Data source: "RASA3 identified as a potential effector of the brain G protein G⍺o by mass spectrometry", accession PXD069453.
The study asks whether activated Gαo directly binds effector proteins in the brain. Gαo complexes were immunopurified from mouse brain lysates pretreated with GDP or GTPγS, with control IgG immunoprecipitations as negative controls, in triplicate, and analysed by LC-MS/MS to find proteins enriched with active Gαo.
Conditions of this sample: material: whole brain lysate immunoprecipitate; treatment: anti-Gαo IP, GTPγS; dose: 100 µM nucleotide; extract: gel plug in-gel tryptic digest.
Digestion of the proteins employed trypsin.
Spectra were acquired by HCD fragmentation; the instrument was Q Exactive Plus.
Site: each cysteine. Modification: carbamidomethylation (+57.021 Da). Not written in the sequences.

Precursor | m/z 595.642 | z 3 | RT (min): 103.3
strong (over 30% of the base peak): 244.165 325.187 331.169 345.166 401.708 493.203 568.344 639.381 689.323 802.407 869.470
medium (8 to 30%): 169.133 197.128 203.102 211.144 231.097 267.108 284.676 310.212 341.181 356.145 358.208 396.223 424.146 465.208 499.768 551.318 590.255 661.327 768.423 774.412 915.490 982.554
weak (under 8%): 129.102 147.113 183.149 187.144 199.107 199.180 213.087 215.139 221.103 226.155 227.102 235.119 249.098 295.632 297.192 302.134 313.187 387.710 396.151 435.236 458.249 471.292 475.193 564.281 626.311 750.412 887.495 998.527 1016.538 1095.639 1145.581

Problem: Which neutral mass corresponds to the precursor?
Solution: 1783.904 Da, obtained as 3 × (m/z − 1.00728).

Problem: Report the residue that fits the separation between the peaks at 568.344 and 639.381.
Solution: A difference of 71.037 is observed; it matches alanine (A), residue mass 71.037.

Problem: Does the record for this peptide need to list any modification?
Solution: Nope.

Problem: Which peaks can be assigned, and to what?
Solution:
  147.11 y1
  244.17 y2
  358.21 y3
  471.29 y4
  568.34 y5
  284.68 y5++
  639.38 y6
  768.42 y7
  869.47 y8
  435.24 y8++
  129.10 y1-H2O
  226.16 y2-H2O
  341.18 y3-NH3
  551.32 y5-NH3
  750.41 y7-H2O
  302.13 TEA internal
  325.19 PLN internal
  356.15 PEE internal
  396.22 APLN internal

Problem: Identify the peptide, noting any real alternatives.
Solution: APEEPPTPPTEAPLNPK
ID confidence: high

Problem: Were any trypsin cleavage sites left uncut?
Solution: None.